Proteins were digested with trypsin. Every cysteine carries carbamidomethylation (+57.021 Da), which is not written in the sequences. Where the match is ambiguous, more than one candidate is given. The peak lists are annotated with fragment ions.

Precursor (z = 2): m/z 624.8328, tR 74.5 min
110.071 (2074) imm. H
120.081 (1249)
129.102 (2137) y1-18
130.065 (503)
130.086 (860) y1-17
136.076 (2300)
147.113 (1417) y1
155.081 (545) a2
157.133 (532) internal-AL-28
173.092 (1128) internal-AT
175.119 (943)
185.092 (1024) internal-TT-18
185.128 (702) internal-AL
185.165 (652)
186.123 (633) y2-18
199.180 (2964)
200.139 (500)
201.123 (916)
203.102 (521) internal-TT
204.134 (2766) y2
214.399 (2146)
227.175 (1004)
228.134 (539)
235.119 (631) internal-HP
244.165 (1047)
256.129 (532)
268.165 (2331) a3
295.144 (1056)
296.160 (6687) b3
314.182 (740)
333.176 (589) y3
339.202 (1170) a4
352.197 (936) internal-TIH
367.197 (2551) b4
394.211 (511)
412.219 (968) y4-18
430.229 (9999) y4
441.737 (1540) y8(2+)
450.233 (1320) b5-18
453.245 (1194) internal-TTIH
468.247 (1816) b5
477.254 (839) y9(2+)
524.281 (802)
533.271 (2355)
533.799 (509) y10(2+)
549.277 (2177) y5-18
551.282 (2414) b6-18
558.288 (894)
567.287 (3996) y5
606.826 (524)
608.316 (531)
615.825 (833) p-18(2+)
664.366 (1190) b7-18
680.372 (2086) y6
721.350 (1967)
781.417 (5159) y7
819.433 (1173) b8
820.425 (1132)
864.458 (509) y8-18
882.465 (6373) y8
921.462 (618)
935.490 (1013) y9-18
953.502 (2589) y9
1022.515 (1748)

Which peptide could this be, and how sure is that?
[Gln->pyro-Glu]-QALATTIHPEGK - firm, 99%

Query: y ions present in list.
y1, y2, y3, y4, y5, y6, y7, y8, y9 and y10.

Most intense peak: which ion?
The ion y4 accounts for m/z 430.229: the last 4 residues (PEGK), charge 1+.

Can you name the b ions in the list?
b3, b4, b5 and b8.